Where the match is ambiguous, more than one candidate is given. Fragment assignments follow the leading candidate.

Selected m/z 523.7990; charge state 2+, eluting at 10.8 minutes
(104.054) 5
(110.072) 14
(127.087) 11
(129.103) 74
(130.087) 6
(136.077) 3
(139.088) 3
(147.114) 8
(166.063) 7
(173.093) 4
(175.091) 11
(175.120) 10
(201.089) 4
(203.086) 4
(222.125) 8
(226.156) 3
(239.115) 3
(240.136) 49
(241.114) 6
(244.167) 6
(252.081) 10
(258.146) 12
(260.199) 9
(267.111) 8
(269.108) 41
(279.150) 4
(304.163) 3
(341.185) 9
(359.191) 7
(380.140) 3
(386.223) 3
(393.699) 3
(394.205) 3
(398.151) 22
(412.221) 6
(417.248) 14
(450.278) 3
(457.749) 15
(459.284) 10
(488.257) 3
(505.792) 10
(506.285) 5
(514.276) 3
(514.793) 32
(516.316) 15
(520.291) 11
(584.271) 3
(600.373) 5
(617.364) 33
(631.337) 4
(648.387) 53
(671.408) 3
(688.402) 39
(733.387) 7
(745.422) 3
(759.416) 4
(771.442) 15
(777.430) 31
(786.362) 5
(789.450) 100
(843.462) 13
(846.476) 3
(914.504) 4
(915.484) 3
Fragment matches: 175.120 -> y1; 304.163 -> y2; 417.248 -> y3; 516.316 -> y4; 617.364 -> y5; 688.402 -> y6; 789.450 -> y7; 258.146 -> b2; 359.191 -> b3; 771.442 -> y7-H2O; 386.223 -> y7-H2O^2; 240.136 -> b2-H2O; 341.185 -> b3-H2O; 412.221 -> b4-H2O; 514.793 -> p-H2O^2; 173.093 -> TA internal
Possible peptides:
  EKTATVLER, probability 99%
Share of listed intensity explained: 42% | Bonds covered: 7 of 8 | Protein match: DUF1490 domain-containing protein (C3Y92_13000, A0A4P6HLL9) | Protein positions: 48-56 | Neutral mass: 1045.583 Da | Residues the ladder does not order: E1-K2

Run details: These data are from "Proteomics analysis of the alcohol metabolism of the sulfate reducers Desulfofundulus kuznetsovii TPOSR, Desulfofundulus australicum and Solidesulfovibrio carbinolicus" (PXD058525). Sample conditions: material: cells; genotype: wild type; treatment: electron donor: methanol; dose: 20 mM; medium: sulfate basal medium with cobalt and vitamin B12; time: mid-exponential phase. Digest: trypsin. Measured on Orbitrap Exploris 480 (HCD).